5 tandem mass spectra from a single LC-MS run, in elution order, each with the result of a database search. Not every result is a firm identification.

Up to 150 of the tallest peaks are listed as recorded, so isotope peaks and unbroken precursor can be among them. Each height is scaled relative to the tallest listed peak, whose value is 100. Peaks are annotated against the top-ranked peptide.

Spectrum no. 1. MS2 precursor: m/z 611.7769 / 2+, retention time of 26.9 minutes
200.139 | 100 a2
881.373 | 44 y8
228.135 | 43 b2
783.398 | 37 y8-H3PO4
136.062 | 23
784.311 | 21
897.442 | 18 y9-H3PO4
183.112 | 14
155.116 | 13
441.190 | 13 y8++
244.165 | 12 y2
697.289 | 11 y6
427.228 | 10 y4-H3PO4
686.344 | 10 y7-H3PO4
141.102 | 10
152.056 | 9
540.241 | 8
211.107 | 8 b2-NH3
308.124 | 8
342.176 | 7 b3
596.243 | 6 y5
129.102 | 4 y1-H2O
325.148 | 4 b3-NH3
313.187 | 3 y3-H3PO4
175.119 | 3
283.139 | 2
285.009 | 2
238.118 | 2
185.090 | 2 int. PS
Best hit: NINPSTANS(ph)PK (confidence 0.99)
PTMs: phosphorylation on S9
Theoretical neutral mass: 1221.5391 Da
Backbone bonds with an ion: 5 of 10
Observed mass: 1221.539 Da
Order taken from the database: N1-I2, P4-S5, A7-S9, P10-K11

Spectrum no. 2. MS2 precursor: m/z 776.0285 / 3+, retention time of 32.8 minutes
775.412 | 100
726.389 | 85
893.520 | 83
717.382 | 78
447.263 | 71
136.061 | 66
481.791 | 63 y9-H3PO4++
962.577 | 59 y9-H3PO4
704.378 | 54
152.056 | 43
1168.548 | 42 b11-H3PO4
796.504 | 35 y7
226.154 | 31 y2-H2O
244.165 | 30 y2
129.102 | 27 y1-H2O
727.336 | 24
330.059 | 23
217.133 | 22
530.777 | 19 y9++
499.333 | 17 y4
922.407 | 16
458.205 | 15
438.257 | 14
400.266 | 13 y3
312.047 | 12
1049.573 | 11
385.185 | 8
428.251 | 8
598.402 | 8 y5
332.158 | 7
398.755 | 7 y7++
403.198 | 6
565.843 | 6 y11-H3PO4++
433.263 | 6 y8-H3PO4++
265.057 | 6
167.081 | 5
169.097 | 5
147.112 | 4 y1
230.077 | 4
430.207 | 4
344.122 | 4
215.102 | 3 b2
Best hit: VDKETNTET(ph)PAPS(ph)PTVVRPK (confidence 0.80) / VDKET(ph)NTETPAPS(ph)PTVVRPK (confidence 0.10) / VDKETNT(ph)ETPAPS(ph)PTVVRPK (confidence 0.10)
Observed mass: 2325.064 Da

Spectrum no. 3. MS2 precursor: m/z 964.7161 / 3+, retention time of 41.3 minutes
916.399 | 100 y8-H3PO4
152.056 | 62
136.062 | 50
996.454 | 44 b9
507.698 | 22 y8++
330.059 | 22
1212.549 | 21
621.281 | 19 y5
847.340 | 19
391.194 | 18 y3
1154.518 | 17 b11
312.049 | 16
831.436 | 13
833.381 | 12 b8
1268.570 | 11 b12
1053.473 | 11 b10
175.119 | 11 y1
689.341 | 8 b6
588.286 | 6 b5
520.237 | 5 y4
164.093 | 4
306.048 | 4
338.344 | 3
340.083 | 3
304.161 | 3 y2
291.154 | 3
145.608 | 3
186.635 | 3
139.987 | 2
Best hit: RGPNYTSGYGTNSELS(ph)NPS(ph)ETESER (confidence 0.60) / RGPNYTSGYGTNS(ph)ELSNPS(ph)ETESER (confidence 0.35)
Observed mass: 2891.126 Da

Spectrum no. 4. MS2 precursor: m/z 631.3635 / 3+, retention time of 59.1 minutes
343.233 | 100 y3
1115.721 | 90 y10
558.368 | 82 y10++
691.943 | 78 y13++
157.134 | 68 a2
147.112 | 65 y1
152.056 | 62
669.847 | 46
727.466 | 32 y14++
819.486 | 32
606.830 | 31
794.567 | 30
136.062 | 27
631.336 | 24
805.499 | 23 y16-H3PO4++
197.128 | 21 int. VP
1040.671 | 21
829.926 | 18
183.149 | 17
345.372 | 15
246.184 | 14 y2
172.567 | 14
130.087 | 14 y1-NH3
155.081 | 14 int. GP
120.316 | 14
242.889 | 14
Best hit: ALS(ph)SAGPIPIRPPIVPVK (confidence 0.60) / ALSS(ph)AGPIPIRPPIVPVK (confidence 0.30)
Observed mass: 1891.069 Da

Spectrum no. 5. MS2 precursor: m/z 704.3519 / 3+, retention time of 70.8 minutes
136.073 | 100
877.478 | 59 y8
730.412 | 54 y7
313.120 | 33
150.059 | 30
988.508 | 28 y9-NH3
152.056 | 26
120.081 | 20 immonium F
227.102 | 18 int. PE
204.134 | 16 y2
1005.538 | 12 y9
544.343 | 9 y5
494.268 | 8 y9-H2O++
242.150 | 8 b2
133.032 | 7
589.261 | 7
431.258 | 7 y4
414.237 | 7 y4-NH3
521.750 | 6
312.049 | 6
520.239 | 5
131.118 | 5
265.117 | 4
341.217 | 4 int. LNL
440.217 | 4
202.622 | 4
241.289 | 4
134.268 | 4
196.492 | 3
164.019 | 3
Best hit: QLS(ph)PESLGTLQFGELNLGK (confidence 0.65) / QLSPES(ph)LGTLQFGELNLGK (confidence 0.20)
Observed mass: 2110.034 Da

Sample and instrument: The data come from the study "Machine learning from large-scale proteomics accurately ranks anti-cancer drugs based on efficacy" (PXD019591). The sample derives from Homo sapiens. The sample: material: cancer cell line. Protease: trypsin. MS used: Q Exactive Plus.